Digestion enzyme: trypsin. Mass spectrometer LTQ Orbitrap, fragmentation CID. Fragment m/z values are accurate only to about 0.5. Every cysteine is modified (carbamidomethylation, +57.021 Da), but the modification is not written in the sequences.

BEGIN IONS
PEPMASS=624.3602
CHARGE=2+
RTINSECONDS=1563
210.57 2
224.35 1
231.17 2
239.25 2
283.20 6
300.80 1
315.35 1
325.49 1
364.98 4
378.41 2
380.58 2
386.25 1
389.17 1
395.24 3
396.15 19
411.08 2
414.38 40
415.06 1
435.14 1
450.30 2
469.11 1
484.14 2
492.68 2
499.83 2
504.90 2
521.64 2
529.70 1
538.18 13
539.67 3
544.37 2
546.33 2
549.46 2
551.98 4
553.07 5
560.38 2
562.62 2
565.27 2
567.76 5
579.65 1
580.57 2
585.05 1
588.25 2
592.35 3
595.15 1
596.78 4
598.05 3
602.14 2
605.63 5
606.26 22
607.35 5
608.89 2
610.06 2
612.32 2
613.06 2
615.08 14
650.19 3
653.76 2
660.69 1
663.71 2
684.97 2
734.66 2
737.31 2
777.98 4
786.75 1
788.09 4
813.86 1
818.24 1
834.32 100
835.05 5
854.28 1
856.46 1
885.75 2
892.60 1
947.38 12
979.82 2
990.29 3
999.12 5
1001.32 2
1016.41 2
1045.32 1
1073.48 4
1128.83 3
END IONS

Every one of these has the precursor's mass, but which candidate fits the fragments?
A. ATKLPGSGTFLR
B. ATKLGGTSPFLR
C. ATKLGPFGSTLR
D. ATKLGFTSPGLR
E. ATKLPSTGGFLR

Select E (ATKLPSTGGFLR). How many b and y ions match? 9 for A, 10 for B, 8 for C, 9 for D and 15 for E.

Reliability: almost certain, 99%
Explained peaks: 650.19 y6, 834.32 y8, 947.38 y9, 538.18 y10^2, 414.38 b4, 1073.48 b11, 283.20 b3-H2O, 396.15 b4-H2O, 615.08 precursor-H2O^2